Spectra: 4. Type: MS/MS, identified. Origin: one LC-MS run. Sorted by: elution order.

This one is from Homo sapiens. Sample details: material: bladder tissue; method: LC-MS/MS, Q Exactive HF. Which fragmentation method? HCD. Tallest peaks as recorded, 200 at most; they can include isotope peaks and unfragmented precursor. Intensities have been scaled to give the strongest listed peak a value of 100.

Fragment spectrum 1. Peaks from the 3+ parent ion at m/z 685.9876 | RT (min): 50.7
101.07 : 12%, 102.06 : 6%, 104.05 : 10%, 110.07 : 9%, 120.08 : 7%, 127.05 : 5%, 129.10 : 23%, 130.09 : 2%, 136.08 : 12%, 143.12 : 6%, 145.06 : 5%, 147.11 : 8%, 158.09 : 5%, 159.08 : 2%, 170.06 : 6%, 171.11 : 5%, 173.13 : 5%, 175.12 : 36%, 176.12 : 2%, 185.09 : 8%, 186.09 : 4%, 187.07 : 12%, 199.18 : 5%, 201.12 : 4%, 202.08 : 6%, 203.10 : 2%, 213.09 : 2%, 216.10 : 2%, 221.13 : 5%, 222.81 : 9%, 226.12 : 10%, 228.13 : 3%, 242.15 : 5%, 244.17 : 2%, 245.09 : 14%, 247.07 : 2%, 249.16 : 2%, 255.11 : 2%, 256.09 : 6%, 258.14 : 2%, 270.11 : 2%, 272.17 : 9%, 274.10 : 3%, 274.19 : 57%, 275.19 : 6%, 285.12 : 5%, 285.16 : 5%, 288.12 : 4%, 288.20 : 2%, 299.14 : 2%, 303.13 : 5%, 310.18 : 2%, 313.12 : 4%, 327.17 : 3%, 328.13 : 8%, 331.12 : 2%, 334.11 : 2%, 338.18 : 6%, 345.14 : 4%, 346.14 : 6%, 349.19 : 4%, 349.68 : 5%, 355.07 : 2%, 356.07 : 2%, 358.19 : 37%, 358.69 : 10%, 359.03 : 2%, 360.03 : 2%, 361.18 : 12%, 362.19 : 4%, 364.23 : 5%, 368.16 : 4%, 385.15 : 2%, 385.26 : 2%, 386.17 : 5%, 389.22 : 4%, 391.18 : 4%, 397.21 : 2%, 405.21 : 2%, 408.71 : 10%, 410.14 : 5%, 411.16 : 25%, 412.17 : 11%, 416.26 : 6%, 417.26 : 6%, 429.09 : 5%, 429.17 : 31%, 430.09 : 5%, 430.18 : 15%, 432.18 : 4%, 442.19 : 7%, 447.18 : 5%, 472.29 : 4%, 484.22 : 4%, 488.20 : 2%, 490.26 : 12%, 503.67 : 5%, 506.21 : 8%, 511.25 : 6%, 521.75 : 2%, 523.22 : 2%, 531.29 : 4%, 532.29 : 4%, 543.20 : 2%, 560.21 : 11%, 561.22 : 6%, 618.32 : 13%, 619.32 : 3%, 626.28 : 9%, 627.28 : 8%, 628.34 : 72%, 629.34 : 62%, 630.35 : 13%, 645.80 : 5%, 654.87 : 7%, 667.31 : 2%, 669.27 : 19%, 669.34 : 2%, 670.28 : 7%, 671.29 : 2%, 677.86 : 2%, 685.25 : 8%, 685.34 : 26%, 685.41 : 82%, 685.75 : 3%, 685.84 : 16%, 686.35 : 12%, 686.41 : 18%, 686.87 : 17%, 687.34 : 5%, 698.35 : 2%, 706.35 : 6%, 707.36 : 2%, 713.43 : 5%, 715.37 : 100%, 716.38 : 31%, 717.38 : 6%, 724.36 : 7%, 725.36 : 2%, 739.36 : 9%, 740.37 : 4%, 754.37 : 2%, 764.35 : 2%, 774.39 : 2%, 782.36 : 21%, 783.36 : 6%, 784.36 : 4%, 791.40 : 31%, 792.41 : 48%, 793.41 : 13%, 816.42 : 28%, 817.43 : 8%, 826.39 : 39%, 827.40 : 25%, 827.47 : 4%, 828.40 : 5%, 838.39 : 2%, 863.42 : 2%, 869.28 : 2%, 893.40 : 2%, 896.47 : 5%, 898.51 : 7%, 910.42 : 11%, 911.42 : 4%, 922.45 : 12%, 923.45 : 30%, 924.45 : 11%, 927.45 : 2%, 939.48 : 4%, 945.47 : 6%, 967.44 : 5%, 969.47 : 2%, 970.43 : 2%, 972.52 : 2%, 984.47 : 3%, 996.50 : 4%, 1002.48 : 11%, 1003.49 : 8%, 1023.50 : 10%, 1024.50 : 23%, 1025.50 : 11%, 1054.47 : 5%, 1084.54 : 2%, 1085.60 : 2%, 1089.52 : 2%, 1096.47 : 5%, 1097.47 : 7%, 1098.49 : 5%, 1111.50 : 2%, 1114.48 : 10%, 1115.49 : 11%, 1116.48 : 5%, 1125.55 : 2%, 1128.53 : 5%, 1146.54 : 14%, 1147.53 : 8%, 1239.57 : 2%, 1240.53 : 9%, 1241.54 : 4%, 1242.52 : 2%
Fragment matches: 175.12 (y1) | 274.19 (y2) | 389.22 (y3) | 490.26 (y4) | 618.32 (y5) | 715.37 (y6) | 358.19 (y6^2+) | 816.42 (y7) | 408.71 (y7^2+) | 945.47 (y8) | 1002.48 (y9) | 1089.52 (y10) | 1146.54 (y11) | 391.18 (b3) | 506.21 (b4) | 669.27 (b5) | 782.36 (b6) | 910.42 (b7) | 967.44 (b8) | 484.22 (b8^2+) | 1054.47 (b9) | 1111.50 (b10) | 1240.53 (b11) | 671.29 (b12^2+) | 158.09 (y1-NH3) | 698.35 (y6-NH3) | 349.19 (y6-H2O^2+) | 349.68 (y6-NH3^2+) | 927.45 (y8-H2O) | 984.47 (y9-H2O) | 1128.53 (y11-H2O) | 488.20 (b4-H2O) | 764.35 (b6-H2O) | 893.40 (b7-NH3) | 202.08 (int. GSG) | 256.09 (int. SGE-H2O) | 270.11 (int. GET-H2O) | 274.10 (int. SGE) | 288.12 (int. GET) | 327.17 (int. TPQ) | 331.12 (int. GSGE) | 345.14 (int. QTD) | 405.21 (int. YLQ) | 410.14 (int. MDY) | 442.19 (int. PQTD) | 523.22 (int. MDYL) | 101.07 (Q immonium) | 102.06 (E immonium) | 104.05 (M immonium) | 136.08 (Y immonium) | 176.12 (y1 13C) | 275.19 (y2 13C) | 358.69 (y6^2+ 13C) | 619.32 (y5 13C) | 670.28 (b5 13C) | 716.38 (y6 13C) | 717.38 (y6 13C2) | 783.36 (b6 13C) | 784.36 (b6 13C2) | 817.43 (y7 13C) | 911.42 (b7 13C) | 1003.49 (y9 13C) | 1241.54 (b11 13C)
Match: KMMDYLQGSGETPQTDVR 0.99
Likely also present: IIHGSESMDSGISLDNSYK [z=3] - 147.11 (y1) | 310.18 (y2) | 364.23 (b3) | 397.21 (y3) | 511.25 (y4) | 626.28 (y5) | 724.36 (b7) | 739.36 (y6) | 826.39 (y7) | 939.48 (y8) | 970.43 (b9) | 996.50 (y9) | 1114.48 (b11)

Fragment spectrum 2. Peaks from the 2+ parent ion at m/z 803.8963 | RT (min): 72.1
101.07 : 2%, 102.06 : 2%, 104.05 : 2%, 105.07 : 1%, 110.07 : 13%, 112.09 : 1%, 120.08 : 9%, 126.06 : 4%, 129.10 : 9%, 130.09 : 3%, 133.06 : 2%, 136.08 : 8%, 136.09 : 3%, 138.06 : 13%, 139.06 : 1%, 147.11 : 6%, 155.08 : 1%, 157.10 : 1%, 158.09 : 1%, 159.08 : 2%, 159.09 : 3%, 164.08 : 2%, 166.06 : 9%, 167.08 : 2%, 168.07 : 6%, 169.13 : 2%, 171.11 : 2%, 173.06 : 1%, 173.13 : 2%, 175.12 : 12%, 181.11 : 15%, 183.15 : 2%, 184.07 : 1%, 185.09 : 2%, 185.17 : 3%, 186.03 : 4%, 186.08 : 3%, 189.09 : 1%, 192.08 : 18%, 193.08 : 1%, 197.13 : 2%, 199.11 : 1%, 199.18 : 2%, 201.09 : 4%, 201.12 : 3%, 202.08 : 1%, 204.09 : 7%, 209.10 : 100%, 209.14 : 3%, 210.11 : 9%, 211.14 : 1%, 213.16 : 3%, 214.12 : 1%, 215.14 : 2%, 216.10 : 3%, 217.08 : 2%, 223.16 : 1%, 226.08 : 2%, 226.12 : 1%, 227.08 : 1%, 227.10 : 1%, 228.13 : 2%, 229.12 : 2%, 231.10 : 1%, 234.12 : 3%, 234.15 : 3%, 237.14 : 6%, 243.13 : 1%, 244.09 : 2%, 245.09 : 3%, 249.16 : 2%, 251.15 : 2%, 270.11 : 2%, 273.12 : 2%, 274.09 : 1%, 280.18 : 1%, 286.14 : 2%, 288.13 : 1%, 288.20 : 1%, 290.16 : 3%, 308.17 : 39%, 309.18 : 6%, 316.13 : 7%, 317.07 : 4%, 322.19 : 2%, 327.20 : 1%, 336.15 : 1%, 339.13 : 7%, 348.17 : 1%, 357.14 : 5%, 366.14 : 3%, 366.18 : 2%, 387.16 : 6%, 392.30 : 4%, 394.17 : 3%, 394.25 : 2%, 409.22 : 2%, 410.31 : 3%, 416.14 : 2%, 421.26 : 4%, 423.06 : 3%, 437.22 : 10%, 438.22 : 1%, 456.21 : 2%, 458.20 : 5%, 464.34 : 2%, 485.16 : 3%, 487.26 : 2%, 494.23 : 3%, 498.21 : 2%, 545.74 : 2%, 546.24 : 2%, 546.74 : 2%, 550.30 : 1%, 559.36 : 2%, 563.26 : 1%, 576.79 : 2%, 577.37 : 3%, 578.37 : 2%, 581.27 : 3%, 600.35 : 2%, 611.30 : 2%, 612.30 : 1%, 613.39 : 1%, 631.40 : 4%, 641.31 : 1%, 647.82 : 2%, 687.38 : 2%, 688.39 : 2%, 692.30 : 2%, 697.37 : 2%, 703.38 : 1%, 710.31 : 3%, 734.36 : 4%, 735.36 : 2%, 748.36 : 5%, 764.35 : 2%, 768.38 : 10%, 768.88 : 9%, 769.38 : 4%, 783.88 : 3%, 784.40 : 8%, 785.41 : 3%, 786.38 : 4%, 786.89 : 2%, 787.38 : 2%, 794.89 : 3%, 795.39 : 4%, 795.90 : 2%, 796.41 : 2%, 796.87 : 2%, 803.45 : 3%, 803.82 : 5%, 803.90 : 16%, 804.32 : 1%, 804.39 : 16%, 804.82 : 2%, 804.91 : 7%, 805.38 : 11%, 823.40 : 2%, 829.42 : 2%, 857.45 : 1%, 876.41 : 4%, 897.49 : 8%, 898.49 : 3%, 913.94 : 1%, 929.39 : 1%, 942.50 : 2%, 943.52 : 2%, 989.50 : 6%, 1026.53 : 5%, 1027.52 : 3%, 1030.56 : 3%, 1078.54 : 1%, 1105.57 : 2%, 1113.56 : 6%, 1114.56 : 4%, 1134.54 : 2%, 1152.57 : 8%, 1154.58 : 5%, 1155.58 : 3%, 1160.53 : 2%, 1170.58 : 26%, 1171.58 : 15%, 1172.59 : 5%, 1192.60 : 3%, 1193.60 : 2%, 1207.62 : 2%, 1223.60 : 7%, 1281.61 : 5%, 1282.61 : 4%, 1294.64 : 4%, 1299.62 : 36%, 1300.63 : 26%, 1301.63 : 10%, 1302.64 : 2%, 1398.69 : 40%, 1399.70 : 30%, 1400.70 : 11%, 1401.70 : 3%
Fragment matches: 175.12 (y1) | 322.19 (y2) | 421.26 (y3) | 550.30 (y4) | 697.37 (y5) | 784.40 (y6) | 897.49 (y7) | 1026.53 (y8) | 1113.56 (y9) | 1170.58 (y10) | 1299.62 (y11) | 1398.69 (y12) | 768.38 (y13^2+) | 209.10 (b2) | 308.17 (b3) | 437.22 (b4) | 494.23 (b5) | 581.27 (b6) | 710.31 (b7) | 823.40 (b8) | 158.09 (y1-NH3) | 1152.57 (y10-H2O) | 576.79 (y10-H2O^2+) | 1281.61 (y11-H2O) | 641.31 (y11-H2O^2+) | 290.16 (b3-H2O) | 563.26 (b6-H2O) | 692.30 (b7-H2O) | 181.11 (a2) | 280.18 (a3) | 409.22 (a4) | 794.89 (precursor-H2O^2+) | 803.90 (precursor^2+) | 173.13 (int. LS-CO) | 189.09 (int. SE-CO) | 201.12 (int. LS) | 209.14 (int. HV-CO) | 215.14 (int. EL-CO) | 217.08 (int. SE) | 229.12 (int. VE) | 237.14 (int. HV) | 243.13 (int. EL) | 286.14 (int. VEG) | 348.17 (int. HVE-H2O) | 366.18 (int. HVE) | 102.06 (E immonium) | 110.07 (H immonium) | 112.09 (R-NH3 immonium) | 120.08 (F immonium) | 210.11 (b2 13C) | 309.18 (b3 13C) | 438.22 (b4 13C) | 768.88 (y13^2+ 13C) | 769.38 (y13^2+ 13C2) | 785.41 (y6 13C) | 795.39 (precursor-H2O^2+ 13C) | 795.90 (precursor-H2O^2+ 13C2) | 898.49 (y7 13C) | 1114.56 (y9 13C) | 1171.58 (y10 13C) | 1172.59 (y10 13C2) | 1282.61 (y11-H2O 13C) | 1300.63 (y11 13C) | 1301.63 (y11 13C2) | 1302.64 (y11 13C3) | 1399.70 (y12 13C) | 1400.70 (y12 13C2) | 1401.70 (y12 13C3)
Match: AHVEGSELSFEVFR 0.99

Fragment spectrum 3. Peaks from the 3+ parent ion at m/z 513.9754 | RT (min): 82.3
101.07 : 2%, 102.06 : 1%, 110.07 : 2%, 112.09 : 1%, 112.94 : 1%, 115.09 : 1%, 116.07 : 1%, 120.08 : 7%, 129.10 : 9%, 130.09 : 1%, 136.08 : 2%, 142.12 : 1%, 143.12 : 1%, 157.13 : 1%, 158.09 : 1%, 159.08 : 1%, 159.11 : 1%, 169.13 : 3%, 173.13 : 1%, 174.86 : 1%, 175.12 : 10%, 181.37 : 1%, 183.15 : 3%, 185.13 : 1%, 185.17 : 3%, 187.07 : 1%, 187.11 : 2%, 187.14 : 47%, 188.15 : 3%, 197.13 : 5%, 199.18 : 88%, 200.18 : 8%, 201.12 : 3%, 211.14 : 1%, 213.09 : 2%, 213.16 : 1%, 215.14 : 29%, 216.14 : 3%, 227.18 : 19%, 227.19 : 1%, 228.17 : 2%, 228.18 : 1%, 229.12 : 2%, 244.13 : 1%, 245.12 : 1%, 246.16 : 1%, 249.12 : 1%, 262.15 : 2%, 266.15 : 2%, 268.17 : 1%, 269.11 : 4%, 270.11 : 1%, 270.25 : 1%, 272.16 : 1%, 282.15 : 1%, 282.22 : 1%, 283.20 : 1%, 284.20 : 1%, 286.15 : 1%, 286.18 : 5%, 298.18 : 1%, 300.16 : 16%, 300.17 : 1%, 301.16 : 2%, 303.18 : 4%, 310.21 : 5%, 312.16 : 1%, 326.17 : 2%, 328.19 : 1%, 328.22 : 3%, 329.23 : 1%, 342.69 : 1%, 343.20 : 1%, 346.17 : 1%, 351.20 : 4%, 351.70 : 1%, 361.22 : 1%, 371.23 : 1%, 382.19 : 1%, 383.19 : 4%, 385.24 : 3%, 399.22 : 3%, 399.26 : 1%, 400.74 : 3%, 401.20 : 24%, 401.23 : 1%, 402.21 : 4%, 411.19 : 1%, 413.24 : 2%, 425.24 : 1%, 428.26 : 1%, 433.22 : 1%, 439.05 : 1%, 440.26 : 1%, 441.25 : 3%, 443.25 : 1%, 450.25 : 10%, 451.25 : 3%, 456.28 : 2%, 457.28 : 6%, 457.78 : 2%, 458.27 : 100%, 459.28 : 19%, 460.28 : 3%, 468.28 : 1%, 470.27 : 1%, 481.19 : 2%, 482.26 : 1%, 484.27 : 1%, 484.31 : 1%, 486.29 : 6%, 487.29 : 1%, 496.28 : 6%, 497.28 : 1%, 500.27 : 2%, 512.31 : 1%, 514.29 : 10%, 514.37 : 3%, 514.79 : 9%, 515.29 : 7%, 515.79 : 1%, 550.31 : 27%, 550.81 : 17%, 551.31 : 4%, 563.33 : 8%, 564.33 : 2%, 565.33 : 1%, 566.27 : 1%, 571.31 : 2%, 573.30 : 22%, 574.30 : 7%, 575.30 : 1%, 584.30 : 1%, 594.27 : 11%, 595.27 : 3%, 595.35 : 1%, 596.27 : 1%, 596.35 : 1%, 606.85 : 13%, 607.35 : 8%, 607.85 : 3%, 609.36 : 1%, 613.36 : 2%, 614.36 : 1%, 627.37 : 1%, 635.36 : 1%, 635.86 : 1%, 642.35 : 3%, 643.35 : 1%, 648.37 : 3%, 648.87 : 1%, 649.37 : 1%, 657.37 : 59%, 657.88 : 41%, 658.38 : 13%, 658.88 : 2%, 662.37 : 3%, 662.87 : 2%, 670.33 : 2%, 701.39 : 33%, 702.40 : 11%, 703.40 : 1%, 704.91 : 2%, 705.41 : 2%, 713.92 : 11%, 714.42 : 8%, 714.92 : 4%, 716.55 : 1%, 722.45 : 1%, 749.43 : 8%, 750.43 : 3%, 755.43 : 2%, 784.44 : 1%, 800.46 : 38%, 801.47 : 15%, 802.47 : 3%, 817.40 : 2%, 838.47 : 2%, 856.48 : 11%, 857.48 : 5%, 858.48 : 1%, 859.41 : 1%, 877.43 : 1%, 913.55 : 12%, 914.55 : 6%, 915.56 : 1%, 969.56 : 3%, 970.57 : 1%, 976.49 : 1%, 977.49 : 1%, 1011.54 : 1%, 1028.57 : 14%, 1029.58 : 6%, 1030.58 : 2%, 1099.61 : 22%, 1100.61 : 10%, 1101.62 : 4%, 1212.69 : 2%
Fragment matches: 175.12 (y1) | 262.15 (y2) | 361.22 (y3) | 458.27 (y4) | 573.30 (y5) | 701.39 (y6) | 351.20 (y6^2+) | 800.46 (y7) | 400.74 (y7^2+) | 913.55 (y8) | 457.28 (y8^2+) | 1028.57 (y9) | 1099.61 (y10) | 550.31 (y10^2+) | 1212.69 (y11) | 606.85 (y11^2+) | 657.37 (y12^2+) | 713.92 (y13^2+) | 227.18 (b2) | 328.22 (b3) | 627.37 (b6) | 484.31 (b9^2+) | 158.09 (y1-NH3) | 245.12 (y2-NH3) | 440.26 (y4-H2O) | 441.25 (y4-NH3) | 342.69 (y6-NH3^2+) | 1011.54 (y9-NH3) | 648.37 (y12-H2O^2+) | 704.91 (y13-H2O^2+) | 310.21 (b3-H2O) | 609.36 (b6-H2O) | 722.45 (b7-H2O) | 199.18 (a2) | 157.13 (int. LA-CO) | 159.08 (int. AD-CO) | 159.11 (int. VS-CO) | 169.13 (int. PV-CO) | 185.13 (int. LA) | 185.17 (int. IV-CO) | 187.07 (int. AD) | 187.11 (int. VS) | 187.14 (int. IT-CO) | 197.13 (int. PV) | 201.12 (int. DI-CO) | 213.09 (int. DP) | 213.16 (int. IV) | 215.14 (int. IT) | 228.17 (int. VK) | 229.12 (int. DI) | 244.13 (int. KD) | 268.17 (int. TLA-H2O) | 286.18 (int. TLA) | 300.16 (int. LAD) | 312.16 (int. DPV) | 328.19 (int. DIV) | 343.20 (int. VKD) | 399.22 (int. ADIV) | 399.26 (int. ITLA) | 401.20 (int. TLAD) | 413.24 (int. LADI) | 456.28 (int. DIVK) | 112.09 (R-NH3 immonium) | 188.15 (int. IT-CO 13C) | 200.18 (a2 13C) | 216.14 (int. IT 13C) | 228.18 (b2 13C) | 301.16 (int. LAD 13C) | 329.23 (b3 13C) | 351.70 (y6^2+ 13C) | 402.21 (int. TLAD 13C) | 457.78 (y8^2+ 13C) | 459.28 (y4 13C) | 460.28 (y4 13C2) | 550.81 (y10^2+ 13C) | 551.31 (y10^2+ 13C2) | 574.30 (y5 13C) | 575.30 (y5 13C2) | 607.35 (y11^2+ 13C) | 607.85 (y11^2+ 13C2) | 648.87 (y12-H2O^2+ 13C) | 649.37 (y12-H2O^2+ 13C2) | 657.88 (y12^2+ 13C) | 658.38 (y12^2+ 13C2) | 658.88 (y12^2+ 13C3) | 702.40 (y6 13C) | 703.40 (y6 13C2) | 705.41 (y13-H2O^2+ 13C) | 714.42 (y13^2+ 13C) | 714.92 (y13^2+ 13C2) | 801.47 (y7 13C) | 802.47 (y7 13C2) | 914.55 (y8 13C) | 915.56 (y8 13C2) | 1029.58 (y9 13C) | 1030.58 (y9 13C2) | 1100.61 (y10 13C) | 1101.62 (y10 13C2)
Match: IITLADIVKDPVSR 0.99

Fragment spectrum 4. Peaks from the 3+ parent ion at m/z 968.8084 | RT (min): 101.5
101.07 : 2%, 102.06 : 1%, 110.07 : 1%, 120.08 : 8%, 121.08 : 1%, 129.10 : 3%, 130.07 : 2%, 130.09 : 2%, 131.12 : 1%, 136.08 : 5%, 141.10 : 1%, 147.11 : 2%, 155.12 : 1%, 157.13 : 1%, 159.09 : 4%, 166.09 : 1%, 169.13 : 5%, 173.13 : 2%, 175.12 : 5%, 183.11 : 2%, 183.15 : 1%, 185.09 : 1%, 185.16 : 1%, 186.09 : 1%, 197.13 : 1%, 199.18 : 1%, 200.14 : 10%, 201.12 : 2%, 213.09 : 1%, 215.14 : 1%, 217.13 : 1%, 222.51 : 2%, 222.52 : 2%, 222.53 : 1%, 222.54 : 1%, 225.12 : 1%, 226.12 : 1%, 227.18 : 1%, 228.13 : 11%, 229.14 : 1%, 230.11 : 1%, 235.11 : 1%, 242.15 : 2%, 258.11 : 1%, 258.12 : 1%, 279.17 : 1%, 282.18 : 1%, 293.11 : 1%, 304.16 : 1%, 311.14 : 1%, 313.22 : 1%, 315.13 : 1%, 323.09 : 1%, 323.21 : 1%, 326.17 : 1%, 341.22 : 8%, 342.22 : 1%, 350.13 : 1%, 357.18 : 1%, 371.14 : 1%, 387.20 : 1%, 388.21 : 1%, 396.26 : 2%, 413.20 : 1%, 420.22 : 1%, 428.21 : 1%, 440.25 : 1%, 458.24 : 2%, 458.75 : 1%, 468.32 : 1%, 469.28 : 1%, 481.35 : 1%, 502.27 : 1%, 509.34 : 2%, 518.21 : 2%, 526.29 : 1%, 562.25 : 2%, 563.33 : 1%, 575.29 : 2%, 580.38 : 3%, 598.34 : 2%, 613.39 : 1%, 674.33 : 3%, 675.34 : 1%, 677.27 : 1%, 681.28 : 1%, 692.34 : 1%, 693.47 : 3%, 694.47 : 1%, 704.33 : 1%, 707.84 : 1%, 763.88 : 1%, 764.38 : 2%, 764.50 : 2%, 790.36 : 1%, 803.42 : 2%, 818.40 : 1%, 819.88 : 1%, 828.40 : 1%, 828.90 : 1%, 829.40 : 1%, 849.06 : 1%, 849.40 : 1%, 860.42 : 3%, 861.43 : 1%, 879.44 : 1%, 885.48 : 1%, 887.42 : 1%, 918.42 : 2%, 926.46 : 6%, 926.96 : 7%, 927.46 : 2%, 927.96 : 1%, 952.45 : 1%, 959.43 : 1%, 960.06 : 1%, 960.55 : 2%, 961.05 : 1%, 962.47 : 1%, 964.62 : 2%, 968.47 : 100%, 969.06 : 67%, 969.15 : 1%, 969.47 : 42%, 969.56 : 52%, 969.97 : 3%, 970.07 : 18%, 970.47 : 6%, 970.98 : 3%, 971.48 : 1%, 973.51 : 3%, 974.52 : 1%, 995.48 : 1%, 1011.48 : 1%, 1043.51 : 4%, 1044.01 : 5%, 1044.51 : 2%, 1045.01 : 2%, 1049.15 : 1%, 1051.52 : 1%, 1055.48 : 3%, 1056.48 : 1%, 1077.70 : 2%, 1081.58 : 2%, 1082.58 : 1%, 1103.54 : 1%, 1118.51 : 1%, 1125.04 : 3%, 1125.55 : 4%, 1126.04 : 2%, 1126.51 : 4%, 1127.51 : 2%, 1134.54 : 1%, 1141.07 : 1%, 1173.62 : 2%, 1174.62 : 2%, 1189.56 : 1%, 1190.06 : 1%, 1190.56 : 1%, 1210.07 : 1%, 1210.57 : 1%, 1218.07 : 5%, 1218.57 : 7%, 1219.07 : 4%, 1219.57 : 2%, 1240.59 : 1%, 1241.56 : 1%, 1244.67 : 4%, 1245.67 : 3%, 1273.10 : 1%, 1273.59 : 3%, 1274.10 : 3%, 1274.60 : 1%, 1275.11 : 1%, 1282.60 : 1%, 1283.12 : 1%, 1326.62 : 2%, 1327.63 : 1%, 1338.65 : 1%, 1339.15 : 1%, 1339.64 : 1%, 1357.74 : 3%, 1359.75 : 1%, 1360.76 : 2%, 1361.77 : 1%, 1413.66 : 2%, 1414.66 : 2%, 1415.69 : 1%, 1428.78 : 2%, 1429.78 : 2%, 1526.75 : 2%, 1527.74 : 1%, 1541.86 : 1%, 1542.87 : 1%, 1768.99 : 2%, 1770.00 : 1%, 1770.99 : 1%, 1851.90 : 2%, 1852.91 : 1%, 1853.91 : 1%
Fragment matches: 175.12 (y1) | 304.16 (y2) | 562.25 (y4) | 677.27 (y5) | 790.36 (y6) | 918.42 (y7) | 1055.48 (y8) | 1126.51 (y9) | 1326.62 (y11) | 1413.66 (y12) | 1526.75 (y13) | 763.88 (y13^2+) | 828.40 (y14^2+) | 1851.90 (y16) | 926.46 (y16^2+) | 1043.51 (y18^2+) | 1125.04 (y19^2+) | 1189.56 (y20^2+) | 1218.07 (y21^2+) | 1338.65 (y23^2+) | 228.13 (b2) | 341.22 (b3) | 469.28 (b4) | 818.40 (b7) | 819.88 (y14-NH3^2+) | 1273.10 (y22-H2O^2+) | 1273.59 (y22-NH3^2+) | 323.21 (b3-H2O) | 200.14 (a2) | 313.22 (a3) | 962.47 (precursor-H2O^3+) | 968.47 (precursor^3+) | 169.13 (int. PV-CO) | 173.13 (int. LS-CO) | 183.11 (int. LS-H2O) | 185.09 (int. SP) | 186.09 (int. QG) | 197.13 (int. PV) | 199.18 (int. LL-CO) | 201.12 (int. LS) | 227.18 (int. LL) | 235.11 (int. FS) | 242.15 (int. LQ) | 293.11 (int. EY) | 311.14 (int. YF) | 315.13 (int. QGE) | 326.17 (int. PVE) | 350.13 (int. GEY) | 357.18 (int. QLD) | 413.20 (int. SPVE) | 526.29 (int. PVELS) | 101.07 (Q immonium) | 102.06 (E immonium) | 110.07 (H immonium) | 120.08 (F immonium) | 136.08 (Y immonium) | 121.08 (F immonium 13C) | 229.14 (b2 13C) | 342.22 (b3 13C) | 764.38 (y13^2+ 13C) | 828.90 (y14^2+ 13C) | 829.40 (y14^2+ 13C2) | 926.96 (y16^2+ 13C) | 927.46 (y16^2+ 13C2) | 927.96 (y16^2+ 13C3) | 1044.01 (y18^2+ 13C) | 1044.51 (y18^2+ 13C2) | 1045.01 (y18^2+ 13C3) | 1056.48 (y8 13C) | 1125.55 (y19^2+ 13C) | 1126.04 (y19^2+ 13C2) | 1127.51 (y9 13C) | 1190.06 (y20^2+ 13C) | 1190.56 (y20^2+ 13C2) | 1218.57 (y21^2+ 13C) | 1219.07 (y21^2+ 13C2) | 1219.57 (y21^2+ 13C3) | 1274.10 (y22-NH3^2+ 13C) | 1274.60 (y22-NH3^2+ 13C2) | 1275.11 (y22-NH3^2+ 13C3) | 1327.63 (y11 13C) | 1339.15 (y23^2+ 13C) | 1339.64 (y23^2+ 13C2) | 1414.66 (y12 13C) | 1527.74 (y13 13C) | 1852.91 (y16 13C) | 1853.91 (y16 13C2)
Match: NLLQGEYFSPVELSSIAHQLDEEER via the M+1 peak 0.90